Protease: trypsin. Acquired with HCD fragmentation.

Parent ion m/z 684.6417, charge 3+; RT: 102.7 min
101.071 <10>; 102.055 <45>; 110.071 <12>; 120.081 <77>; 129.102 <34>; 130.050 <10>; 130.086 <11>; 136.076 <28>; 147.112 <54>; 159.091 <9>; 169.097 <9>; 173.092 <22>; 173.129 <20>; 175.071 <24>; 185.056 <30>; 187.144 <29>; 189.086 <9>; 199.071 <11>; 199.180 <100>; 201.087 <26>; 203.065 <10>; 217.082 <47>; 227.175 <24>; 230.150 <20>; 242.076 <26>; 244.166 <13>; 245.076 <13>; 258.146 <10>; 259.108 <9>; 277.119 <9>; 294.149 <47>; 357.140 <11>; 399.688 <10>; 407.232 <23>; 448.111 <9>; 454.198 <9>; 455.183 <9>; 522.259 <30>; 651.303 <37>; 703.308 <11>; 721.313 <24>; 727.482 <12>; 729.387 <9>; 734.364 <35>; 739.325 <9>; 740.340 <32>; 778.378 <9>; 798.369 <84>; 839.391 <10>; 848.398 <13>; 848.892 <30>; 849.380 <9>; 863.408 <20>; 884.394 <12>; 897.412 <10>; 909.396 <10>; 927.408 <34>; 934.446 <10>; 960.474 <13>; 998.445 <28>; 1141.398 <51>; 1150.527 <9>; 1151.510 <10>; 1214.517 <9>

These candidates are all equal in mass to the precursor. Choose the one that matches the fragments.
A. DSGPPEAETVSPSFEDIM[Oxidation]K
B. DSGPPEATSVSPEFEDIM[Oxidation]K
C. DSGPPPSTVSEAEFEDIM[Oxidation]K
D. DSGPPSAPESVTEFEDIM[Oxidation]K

C

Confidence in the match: near certain
Peak assignments:
ion	m/z
y1 +K	147.112
y2 +M[Oxidation]	294.149
y3 +I	407.232
y4 +D	522.259
y5 +E	651.303
y6 +F	798.369
y6 2+	399.688
y7 +E	927.408
y8 +A	998.445
y10 +SE	1214.517
y15 2+	848.398
b2 +DS	203.065
b4 +GP	357.140
b5 +P	454.198
b8 +PST	739.325
y1-H2O	129.102
y1-NH3	130.086
y2-CH4SO	230.150
y2-NH3	277.119
y7-CH4SO	863.408
y7-H2O	909.396
y8-CH4SO	934.446
y10-CH4SO	1150.527
y15-H2O 2+	839.391
b2-H2O	185.056
b3-H2O	242.076
b8-H2O	721.313
a2	175.071
internal-EA-CO	173.092
internal-ST	189.086
internal-SE-H2O	199.071
internal-EA	201.087
internal-SE	217.082
internal-ED	245.076
Imm-E	102.055
Imm-F	120.081